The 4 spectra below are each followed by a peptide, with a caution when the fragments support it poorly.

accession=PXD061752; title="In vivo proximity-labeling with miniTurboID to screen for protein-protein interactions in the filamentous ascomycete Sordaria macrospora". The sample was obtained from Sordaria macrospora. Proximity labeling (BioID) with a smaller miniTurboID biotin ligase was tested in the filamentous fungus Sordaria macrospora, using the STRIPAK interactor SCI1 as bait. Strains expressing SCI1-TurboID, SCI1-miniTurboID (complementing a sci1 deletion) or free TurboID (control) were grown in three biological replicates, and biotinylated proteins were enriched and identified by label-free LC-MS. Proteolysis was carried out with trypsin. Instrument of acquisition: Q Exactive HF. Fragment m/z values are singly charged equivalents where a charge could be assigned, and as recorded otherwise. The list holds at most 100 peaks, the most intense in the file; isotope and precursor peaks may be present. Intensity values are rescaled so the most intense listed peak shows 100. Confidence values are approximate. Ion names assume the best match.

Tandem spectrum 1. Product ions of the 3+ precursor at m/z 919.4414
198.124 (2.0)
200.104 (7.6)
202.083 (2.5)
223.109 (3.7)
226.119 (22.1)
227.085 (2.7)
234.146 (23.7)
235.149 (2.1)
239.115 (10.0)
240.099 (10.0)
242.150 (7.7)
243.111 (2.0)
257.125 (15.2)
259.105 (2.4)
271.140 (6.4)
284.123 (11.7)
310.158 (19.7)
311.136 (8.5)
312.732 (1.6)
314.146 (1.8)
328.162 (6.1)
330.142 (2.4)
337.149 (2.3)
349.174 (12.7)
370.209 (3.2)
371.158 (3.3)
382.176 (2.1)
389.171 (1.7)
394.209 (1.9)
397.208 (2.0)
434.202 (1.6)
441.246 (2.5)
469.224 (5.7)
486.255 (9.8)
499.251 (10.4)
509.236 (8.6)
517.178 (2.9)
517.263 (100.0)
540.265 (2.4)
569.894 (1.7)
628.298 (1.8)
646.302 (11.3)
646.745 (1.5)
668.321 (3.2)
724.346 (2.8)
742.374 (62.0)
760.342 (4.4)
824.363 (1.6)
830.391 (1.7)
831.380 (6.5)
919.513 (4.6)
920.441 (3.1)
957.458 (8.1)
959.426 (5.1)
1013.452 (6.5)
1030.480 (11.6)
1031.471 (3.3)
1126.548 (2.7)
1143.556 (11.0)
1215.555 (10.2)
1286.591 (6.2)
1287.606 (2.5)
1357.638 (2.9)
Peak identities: 198.124 = int(QP-CO), 200.104 = int(AQ), 202.083 = int(NS), 226.119 = int(QP), 234.146 = y2, 235.149 = y2 iso1, 242.150 = int(IQ), 243.111 = int(AGN), 257.125 = int(QQ), 259.105 = int(GNS), 271.140 = int(AQA), 284.123 = int(PAD), 314.146 = int(NAQ), 328.162 = int(QQA), 330.142 = int(AGNS), 349.174 = y3, 370.209 = int(IQQ), 371.158 = int(PADS), 394.209 = int(PQPA), 441.246 = int(QAIQ), 469.224 = int(K(+226.08)N), 499.251 = y5-H2O, 509.236 = int(PQPAD), 517.263 = y5, 628.298 = b3-H2O, 646.302 = b3, 668.321 = int(QK(+226.08)NA), 742.374 = y7, 760.342 = b4, 831.380 = b5, 957.458 = y9, 959.426 = b6, 1013.452 = b7-NH3, 1030.480 = b7, 1126.548 = b8-NH3, 1143.556 = b8, 1215.555 = y12, 1286.591 = y13, 1357.638 = y14
Best match: YQK(+226.08)NAQAIQQAAGNSSQPQPADSK
Reliability: probable
Bonds covered: 14 of 23
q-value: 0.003
Residues the ladder does not order: Y1-K3, G13-S15, S16-Q17, P18-Q19, P20-A21, S23-K24

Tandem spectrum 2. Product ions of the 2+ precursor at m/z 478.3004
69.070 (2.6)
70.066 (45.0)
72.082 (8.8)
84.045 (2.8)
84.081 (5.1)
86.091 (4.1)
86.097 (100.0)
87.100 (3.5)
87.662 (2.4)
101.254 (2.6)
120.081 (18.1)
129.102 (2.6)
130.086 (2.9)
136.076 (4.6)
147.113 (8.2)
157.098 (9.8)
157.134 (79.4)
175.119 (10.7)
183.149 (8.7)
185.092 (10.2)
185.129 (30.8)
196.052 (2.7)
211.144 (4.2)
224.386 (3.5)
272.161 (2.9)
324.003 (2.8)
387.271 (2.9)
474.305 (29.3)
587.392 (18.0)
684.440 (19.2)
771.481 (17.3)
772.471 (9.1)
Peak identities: 70.066 = Imm-P, 72.082 = Imm-V, 86.097 = Imm-L/I, 87.100 = Imm-L/I iso1, 157.098 = int(SP-CO), 157.134 = a2, 175.119 = y1, 183.149 = int(PL-CO), 185.092 = int(SP), 185.129 = b2, 211.144 = int(PL), 272.161 = b3, 387.271 = y3, 474.305 = y4, 587.392 = y5, 684.440 = y6, 771.481 = y7
Best match: AISPLSVLR
Reliability: confident
Bonds covered: 6 of 8
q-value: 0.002
Residues the ladder does not order: A1-I2, V7-L8

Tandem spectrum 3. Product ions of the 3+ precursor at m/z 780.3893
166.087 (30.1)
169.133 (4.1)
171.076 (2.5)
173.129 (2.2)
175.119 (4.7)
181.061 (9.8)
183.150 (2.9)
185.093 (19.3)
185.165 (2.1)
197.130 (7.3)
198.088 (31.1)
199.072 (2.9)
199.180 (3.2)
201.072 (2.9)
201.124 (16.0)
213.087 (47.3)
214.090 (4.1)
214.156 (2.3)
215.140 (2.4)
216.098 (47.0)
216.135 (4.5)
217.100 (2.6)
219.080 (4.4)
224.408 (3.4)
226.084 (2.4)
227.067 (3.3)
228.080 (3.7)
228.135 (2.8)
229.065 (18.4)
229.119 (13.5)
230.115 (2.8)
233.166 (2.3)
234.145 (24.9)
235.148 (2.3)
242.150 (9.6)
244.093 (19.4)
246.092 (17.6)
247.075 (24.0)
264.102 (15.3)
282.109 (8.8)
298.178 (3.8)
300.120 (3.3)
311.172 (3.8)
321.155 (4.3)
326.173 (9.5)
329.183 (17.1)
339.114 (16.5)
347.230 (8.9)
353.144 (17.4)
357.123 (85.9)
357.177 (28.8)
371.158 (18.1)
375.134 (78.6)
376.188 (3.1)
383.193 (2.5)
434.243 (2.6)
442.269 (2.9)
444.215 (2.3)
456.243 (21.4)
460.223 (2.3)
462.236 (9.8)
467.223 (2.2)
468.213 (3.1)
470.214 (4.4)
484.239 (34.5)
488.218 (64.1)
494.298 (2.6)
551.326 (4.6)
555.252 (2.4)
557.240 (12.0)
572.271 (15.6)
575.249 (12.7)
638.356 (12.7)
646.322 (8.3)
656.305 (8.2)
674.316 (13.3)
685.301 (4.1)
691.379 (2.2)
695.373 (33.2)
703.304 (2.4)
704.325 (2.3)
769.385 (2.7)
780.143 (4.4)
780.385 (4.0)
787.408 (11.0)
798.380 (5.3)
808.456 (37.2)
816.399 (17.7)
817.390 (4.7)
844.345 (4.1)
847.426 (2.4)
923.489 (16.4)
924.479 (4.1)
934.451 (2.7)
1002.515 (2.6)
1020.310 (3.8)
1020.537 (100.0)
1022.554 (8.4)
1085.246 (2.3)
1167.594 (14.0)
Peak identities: 173.129 = int(IS-CO), 185.093 = int(PD-CO), 198.088 = int(SQ-H2O), 201.124 = int(IS), 213.087 = int(PD), 214.090 = int(PD) iso1, 214.156 = int(QI-CO), 216.098 = int(SQ), 216.135 = y2-H2O, 217.100 = int(SQ) iso1, 219.080 = a2, 229.065 = b2-H2O, 229.119 = int(DL), 234.145 = y2, 235.148 = y2 iso1, 242.150 = int(QI), 244.093 = int(QD), 247.075 = b2, 311.172 = int(SQI-H2O), 326.173 = int(PDL), 329.183 = int(SQI), 347.230 = y3, 357.123 = b3-H2O, 357.177 = int(IQD), 375.134 = b3, 376.188 = int(DLF), 383.193 = int(PDLG), 442.269 = int(ISQI), 460.223 = a4, 470.214 = b4-H2O, 488.218 = b4, 494.298 = y4, 551.326 = y5, 557.240 = b5-H2O, 575.249 = b5, 638.356 = y6, 685.301 = b6-H2O, 695.373 = y7, 703.304 = b6, 798.380 = b7-H2O, 808.456 = y8, 816.399 = b7, 923.489 = y9, 1002.515 = y10-H2O, 1020.537 = y10, 1167.594 = y11
Best match: (+27.99)-MSQISQIQDLFPDLGSGFISK
Reliability: probable
Bonds covered: 16 of 20
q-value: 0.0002
Residues the ladder does not order: M1-S2, Q8-L10, S20-K21

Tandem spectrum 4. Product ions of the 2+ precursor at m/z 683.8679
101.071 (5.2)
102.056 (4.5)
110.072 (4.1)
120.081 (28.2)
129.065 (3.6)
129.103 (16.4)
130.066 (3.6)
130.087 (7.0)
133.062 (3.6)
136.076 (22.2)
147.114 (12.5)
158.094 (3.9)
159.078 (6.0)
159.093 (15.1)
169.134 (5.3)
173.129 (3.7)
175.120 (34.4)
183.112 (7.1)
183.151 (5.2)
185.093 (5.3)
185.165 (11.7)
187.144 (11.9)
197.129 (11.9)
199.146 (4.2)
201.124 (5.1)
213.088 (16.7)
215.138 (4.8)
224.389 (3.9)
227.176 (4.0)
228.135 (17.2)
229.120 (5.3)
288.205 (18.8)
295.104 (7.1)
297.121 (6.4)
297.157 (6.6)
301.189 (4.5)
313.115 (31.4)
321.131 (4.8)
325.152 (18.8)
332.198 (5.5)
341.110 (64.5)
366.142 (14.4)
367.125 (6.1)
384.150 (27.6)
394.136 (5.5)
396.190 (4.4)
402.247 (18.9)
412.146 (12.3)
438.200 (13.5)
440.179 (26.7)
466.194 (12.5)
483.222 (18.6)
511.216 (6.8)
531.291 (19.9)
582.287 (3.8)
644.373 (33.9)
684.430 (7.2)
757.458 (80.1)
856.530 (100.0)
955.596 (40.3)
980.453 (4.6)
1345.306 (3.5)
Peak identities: 101.071 = int(GA-CO), 102.056 = Imm-E, 129.065 = int(GA), 158.094 = y1-NH3, 159.078 = a2, 175.120 = y1, 199.146 = int(VV), 227.176 = int(LL), 228.135 = int(NL), 288.205 = y2, 313.115 = a4, 325.152 = int(N(-17.03)GAV), 341.110 = b4, 384.150 = a5, 394.136 = b5-H2O, 402.247 = y3, 412.146 = b5, 483.222 = a6, 511.216 = b6, 531.291 = y4, 644.373 = y5, 757.458 = y6, 856.530 = y7, 955.596 = y8
Best match: ADN(-17.03)GAVVLLENLR
Reliability: likely